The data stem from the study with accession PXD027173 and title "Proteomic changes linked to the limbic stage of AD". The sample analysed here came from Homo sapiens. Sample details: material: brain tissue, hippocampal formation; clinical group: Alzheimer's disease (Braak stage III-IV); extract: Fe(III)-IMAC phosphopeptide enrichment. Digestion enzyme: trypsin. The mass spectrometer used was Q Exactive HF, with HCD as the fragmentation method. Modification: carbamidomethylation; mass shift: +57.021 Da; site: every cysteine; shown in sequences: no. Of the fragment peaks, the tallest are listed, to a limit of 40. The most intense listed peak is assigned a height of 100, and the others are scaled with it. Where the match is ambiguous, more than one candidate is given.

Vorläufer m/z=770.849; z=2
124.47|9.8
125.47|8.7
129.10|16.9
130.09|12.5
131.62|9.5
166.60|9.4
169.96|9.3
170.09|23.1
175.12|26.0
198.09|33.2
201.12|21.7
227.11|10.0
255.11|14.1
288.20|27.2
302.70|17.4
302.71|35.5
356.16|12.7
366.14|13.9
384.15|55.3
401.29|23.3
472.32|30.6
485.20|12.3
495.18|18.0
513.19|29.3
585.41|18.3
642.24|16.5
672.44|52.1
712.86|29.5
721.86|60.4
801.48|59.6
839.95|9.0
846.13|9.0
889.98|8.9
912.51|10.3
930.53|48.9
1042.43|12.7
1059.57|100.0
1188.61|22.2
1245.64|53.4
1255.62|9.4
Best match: GS(+79.97)AGEEEESLAILR
Probability correct: 99%
Chemical formula: C60H102N17O28P; Calculated mass: 1539.6818 Da; Backbone bonds with an ion: 11 of 13; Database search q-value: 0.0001; Protein match: Guanine nucleotide exchange factor DBS (MCF2L, O15068); Species: Homo sapiens; Neutral mass: 1539.683 Da; Order taken from the database: G1-A3
Peak annotations:
y1: 175.12
b3-H3PO4: 198.09
int(SL): 201.12
b4-H3PO4: 255.11
y2: 288.20
b5-H3PO4: 384.15
y3: 401.29
y4: 472.32
b6-H3PO4: 513.19
y5: 585.41
b7-H3PO4: 642.24
y6: 672.44
parent-H3PO4++: 721.86
y7: 801.48
y8-H2O: 912.51
y8: 930.53
b11-H3PO4: 1042.43
y9: 1059.57
y10: 1188.61
y11: 1245.64